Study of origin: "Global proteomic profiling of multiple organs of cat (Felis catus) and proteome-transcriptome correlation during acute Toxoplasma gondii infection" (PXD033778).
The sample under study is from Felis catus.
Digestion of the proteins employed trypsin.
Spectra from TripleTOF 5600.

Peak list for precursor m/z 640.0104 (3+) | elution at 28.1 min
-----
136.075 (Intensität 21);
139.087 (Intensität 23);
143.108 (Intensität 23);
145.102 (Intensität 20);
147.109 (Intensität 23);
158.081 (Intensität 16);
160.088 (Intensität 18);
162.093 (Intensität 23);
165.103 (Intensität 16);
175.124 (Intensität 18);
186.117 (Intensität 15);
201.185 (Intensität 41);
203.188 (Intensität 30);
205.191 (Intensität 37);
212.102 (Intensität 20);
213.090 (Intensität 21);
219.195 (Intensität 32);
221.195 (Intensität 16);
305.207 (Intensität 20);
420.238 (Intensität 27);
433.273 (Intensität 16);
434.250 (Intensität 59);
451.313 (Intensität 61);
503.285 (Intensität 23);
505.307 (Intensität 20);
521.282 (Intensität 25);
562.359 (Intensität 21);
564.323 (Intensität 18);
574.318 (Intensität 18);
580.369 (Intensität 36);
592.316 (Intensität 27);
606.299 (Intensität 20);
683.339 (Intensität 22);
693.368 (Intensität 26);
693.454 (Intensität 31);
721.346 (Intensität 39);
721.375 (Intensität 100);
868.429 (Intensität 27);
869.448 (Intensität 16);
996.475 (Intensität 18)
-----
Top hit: (+304.21)-ESAEFQTQLEK(+304.21) (prob. 99%)
Formula: C70[13C]14H136N20[15N]2O28 | Calculated mass: 1917.0305 Da | Error: -11.0 ppm | Matched intensity: 37% | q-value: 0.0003 | Precursor neutral mass: 1917.009 Da
Peak labels: cleaved tag = 305.207 | b1 = 434.250 | y1 = 451.313 | b2 = 521.282 | a3 = 564.323 | b3-H2O = 574.318 | b3 = 592.316 | a4 = 693.368 | b4 = 721.375 | b5 = 868.429 | b6 = 996.475